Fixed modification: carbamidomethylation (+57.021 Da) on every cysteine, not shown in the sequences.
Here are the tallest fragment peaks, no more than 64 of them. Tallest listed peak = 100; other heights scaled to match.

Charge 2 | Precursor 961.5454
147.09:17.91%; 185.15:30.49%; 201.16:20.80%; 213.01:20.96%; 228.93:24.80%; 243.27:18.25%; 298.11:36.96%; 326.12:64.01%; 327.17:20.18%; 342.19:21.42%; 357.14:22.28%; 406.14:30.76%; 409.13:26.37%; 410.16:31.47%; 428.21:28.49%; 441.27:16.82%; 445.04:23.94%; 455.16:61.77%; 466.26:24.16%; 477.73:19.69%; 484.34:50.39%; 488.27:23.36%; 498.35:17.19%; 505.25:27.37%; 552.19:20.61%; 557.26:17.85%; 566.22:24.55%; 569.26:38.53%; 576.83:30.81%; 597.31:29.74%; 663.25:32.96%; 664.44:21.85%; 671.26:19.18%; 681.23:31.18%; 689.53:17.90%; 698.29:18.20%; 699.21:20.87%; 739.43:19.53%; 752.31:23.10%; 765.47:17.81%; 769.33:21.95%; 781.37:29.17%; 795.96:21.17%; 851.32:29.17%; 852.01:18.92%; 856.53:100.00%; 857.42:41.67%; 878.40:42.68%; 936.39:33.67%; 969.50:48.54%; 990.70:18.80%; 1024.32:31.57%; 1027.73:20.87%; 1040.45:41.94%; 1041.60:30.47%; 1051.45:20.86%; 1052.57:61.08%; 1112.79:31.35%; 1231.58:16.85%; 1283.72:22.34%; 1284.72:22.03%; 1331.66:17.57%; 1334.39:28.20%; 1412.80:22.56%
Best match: IAPDLENEAIAAIIDLIK, probability 90%
Modified residues: none; Elemental formula: C87H148N20O28; Calculated mass: 1921.0772 Da; Mass error: -0.5 ppm; Bond coverage: 8 of 17; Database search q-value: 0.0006; Protein match: Dihydroorotate dehydrogenase (quinone) (pyrD, Q113R9); Location: 232-249; Taxon: Trichodesmium erythraeum; Stretches of unproven order: I1-A2, P3-L5, N7-E8, A11-I14, D15-I17
Interpreted peaks: y1+ (147.09), y4+ (488.27), y8+ (856.53), y9+ (969.50), y10+ (1040.45), y12+ (1283.72), y13+ (1412.80), b2+ (185.15), b9-NH3+ (936.39), y8+ M+1 (857.42), y10+ M+1 (1041.60), y12+ M+1 (1284.72)

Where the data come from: Species: Trichodesmium erythraeum IMS101. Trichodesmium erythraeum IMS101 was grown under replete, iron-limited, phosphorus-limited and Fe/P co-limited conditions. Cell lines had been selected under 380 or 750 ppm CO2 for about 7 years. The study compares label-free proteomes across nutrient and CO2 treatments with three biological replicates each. Sample conditions: strain: IMS101. The digest was prepared with trypsin. The experiment used Orbitrap Fusion as its mass spectrometer. Fragment tolerance: 0.5 m/z.